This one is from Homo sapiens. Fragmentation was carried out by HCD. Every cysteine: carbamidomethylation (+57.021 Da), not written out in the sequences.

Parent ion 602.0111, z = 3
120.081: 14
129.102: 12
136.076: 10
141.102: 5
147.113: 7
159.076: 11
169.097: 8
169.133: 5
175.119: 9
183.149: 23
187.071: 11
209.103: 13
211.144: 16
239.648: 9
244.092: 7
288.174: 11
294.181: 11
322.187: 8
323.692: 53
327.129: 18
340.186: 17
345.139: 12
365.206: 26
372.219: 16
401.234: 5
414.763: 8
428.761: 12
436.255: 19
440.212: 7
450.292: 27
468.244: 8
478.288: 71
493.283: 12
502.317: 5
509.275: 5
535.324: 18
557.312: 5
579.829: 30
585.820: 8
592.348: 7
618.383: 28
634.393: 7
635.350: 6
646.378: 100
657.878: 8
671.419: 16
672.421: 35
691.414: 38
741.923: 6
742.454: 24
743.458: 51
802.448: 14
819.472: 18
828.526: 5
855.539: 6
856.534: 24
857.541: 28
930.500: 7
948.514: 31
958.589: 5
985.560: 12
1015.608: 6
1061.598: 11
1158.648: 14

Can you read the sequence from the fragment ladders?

Precursor m/z 602.0111, charge 3+, neutral mass 1803.011 Da.

With water plus a proton (19.018) as the starting point, the y ladder from the C-terminus reads:
y1 147.113: +128.095 = K
y2 294.181: +147.068 = F
y4 436.255: +142.074 = a gap consistent with A + A
y5 535.324: +99.069 = V
y6 634.393: +99.069 = V
y7 691.414: +57.021 = G
y8 819.472: +128.058 = Q
y9 948.514: +129.042 = E
y10 1061.598: +113.084 = L/I
y11 1158.648: +97.050 = P
Last y -> MH+ (whole peptide): 645.37 = an open gap

b fragments, read from the N-terminus, starting with one proton (1.007):
b? 365.206: +364.199 = an open gap
b? 478.288: +113.082 = L/I
b? 646.378: +168.090 = a gap, perhaps A + P
b? 985.560: +339.182 = an open gap

From these steps alone: <364.199>L<168.090>PLEQGVV<142.074>FK. Leu and Ile weigh the same, so both are written L.

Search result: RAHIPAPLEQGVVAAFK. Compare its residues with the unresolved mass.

- RAH: calculated 364.197, observed 364.199
- PA: calculated 168.090, observed 168.090
- AA: calculated 142.074, observed 142.074
Peptide mass: 1803.016 Da (calculated).

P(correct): 99%
Fragment ions: 120.081 (imm(F)), 129.102 (y(1)-H2O+), 141.102 (int. PA-CO), 147.113 (y(1)+), 169.097 (int. PA), 183.149 (int. IP-CO), 209.103 (int. AH), 211.144 (int. IP), 239.648 (b(4)++), 288.174 (b(5)++), 294.181 (y(2)+), 322.187 (int. AHI), 323.692 (b(6)++), 340.186 (int. PLE), 365.206 (b(3)+), 372.219 (b(7)++), 428.761 (b(8)++), 436.255 (y(4)+), 450.292 (a(4)+), 468.244 (int. PLEQ), 478.288 (b(4)+), 493.283 (b(9)++), 535.324 (y(5)+), 557.312 (b(10)++), 579.829 (y(11)++), 585.820 (b(11)++), 618.383 (a(6)+), 634.393 (y(6)+), 635.350 (b(12)++), 646.378 (b(6)+), 691.414 (y(7)+), 802.448 (y(8)-NH3+), 819.472 (y(8)+), 930.500 (y(9)-H2O+), 948.514 (y(9)+), 985.560 (b(9)+), 1061.598 (y(10)+), 1158.648 (y(11)+)